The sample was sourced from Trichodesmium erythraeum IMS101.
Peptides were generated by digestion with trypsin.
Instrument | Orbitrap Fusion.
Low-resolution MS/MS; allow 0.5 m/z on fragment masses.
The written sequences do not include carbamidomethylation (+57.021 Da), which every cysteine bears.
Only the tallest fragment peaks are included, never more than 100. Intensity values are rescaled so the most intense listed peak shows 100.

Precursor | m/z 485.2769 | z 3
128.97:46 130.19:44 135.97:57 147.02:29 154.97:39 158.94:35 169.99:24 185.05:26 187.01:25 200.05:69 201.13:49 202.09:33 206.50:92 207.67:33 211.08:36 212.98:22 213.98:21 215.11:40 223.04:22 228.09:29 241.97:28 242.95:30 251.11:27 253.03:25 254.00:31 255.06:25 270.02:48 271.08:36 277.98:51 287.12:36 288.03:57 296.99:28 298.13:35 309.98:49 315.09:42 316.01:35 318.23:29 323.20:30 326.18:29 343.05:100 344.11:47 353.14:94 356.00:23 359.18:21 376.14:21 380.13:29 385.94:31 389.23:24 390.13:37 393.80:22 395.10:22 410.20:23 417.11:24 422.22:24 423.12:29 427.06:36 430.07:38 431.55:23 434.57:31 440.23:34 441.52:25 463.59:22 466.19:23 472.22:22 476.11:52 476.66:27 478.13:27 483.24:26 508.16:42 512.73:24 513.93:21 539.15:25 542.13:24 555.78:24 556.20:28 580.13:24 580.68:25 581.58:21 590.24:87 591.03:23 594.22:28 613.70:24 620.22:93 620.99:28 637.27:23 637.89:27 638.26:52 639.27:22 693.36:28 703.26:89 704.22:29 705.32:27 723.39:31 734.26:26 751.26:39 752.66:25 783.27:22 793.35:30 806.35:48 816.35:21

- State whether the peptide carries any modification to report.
  None.

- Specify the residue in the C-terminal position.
  K, lysine.

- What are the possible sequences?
  RWPPTLINSLEK - 99%

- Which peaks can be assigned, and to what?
  128.97 a1+ or y1-H2O+
147.02 y1+
158.94 immonium W
315.09 a2+
343.05 b2+
376.14 b6++
389.23 y3+
423.12 b3-NH3+
476.11 y4+
508.16 y9++
556.20 y10++
590.24 y5+
638.26 b5+
639.27 b5+ iso1
703.26 y6+
704.22 y6+ iso1
751.26 b6+
816.35 y7+

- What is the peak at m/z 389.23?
  m/z 389.23 is y3+: the last 3 residues (LEK), charge 1+.

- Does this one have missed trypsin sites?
  No cut occurred after R1, so the count is 1.

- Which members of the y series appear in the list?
  y1, y3, y4, y5, y6, y7, y9 and y10.

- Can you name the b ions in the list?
  b2, b5 and b6.